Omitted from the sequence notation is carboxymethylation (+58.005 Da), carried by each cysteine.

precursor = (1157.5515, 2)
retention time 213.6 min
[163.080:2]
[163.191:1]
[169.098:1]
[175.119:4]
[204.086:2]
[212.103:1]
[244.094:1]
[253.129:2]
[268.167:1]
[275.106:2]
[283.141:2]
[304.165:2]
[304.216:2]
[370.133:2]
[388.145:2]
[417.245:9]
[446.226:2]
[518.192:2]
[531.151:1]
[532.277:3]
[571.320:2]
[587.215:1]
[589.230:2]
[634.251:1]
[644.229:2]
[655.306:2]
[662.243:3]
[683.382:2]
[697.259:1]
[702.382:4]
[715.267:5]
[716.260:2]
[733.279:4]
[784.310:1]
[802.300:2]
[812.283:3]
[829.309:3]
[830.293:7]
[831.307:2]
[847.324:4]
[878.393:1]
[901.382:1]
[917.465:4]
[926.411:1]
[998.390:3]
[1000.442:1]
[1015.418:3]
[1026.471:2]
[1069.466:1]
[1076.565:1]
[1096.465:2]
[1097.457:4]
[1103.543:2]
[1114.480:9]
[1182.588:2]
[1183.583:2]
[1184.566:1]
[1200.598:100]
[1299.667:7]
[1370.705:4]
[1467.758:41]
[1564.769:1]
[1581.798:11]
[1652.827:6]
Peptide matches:
1. GSAGDCLANPAVPWSQGIDIER: 90%
Modifications: only the fixed ones; Formula: C98H152N28O35S; Intensity explained: 85%; Bond coverage: 13 of 21; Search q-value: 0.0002; Order not shown by the fragments: G1-D5, C6-L7, S15-Q16, G17-I18, I20-E21
Explained peaks: 1200.598: y10, 1467.758: y13, 1581.798: y14, 1114.480: b12, 417.245: y3, 1299.667: y11, 830.293: b9-NH3, 1652.827: y15, 715.267: b8-H2O, 917.465: y8, 175.119: y1, 847.324: b9, 1097.457: b12-NH3, 1370.705: y12, 733.279: b8, 702.382: y6, 532.277: y4, 1015.418: b11, 829.309: b9-H2O, 998.390: b11-NH3, 662.243: b7, 1183.583: y10-H2O+i, 370.133: b5-H2O, 1096.465: b12-H2O, 644.229: b7-H2O, 388.145: b5, 1182.588: y10-H2O, 283.141: int. ANP, 275.106: int. CL, 1103.543: y9, 244.094: int. AGD, 268.167: int. PAV, 1564.769: y14-NH3, 531.151: b6-H2O, 169.098: int. PA, 634.251: a7, 212.103: int. NP

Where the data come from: Species listed for the study: Callithrix jacchus and Mus musculus. Conditions of this sample: health: normal; time: adult; extract: postsynaptic density fraction. Cleaved with trypsin. Tandem mass spectra were obtained on Q Exactive HF-X by means of HCD fragmentation.